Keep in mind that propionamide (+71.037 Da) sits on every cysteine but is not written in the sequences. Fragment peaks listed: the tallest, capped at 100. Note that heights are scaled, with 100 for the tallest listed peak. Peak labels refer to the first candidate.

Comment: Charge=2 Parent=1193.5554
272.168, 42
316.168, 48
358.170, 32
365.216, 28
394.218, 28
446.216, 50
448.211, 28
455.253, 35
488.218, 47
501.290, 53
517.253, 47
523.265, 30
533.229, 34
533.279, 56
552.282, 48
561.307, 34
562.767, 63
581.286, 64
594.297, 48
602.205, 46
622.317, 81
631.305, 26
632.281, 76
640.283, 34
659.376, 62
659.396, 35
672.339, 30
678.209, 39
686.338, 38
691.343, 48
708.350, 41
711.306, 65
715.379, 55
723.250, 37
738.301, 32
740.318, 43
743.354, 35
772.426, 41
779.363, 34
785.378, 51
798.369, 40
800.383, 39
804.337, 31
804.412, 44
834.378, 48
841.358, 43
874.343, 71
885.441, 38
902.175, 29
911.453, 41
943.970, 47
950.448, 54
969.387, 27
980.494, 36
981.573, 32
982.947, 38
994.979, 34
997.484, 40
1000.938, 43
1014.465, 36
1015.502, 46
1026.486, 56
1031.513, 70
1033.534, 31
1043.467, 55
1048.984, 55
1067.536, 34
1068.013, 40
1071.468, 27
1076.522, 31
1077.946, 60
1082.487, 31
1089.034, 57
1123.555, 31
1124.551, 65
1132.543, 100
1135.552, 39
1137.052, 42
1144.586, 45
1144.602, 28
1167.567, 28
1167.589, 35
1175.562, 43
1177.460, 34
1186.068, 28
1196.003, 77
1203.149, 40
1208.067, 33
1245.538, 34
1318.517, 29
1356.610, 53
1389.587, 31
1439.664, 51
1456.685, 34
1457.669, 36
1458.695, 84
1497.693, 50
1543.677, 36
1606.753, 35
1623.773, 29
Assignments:
y2 +PR	272.168
y3 +C	446.216
y6 +GVL	715.379
y7 +G	772.426
y9 +QM	1031.513
y10 +L	1144.602
b5	640.283
b6 +A	711.306
b8 +EE	969.387
Candidates, best first:
  YQQYGAEECVLQMGGVLCPR (0.55)
Observed mass: 2385.096 Da

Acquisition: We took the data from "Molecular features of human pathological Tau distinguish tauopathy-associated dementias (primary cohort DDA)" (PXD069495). Source organism: Homo sapiens. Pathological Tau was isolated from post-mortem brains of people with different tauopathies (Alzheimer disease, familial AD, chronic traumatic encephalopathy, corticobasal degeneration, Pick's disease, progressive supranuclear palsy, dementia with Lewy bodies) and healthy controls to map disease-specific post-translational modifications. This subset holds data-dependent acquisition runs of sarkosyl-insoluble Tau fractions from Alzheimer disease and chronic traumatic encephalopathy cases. Sample conditions: material: cerebral cortex; clinical group: chronic traumatic encephalopathy; extract: sarkosyl-insoluble fraction. The enzyme used for digestion was trypsin. Instrument = timsTOF Pro.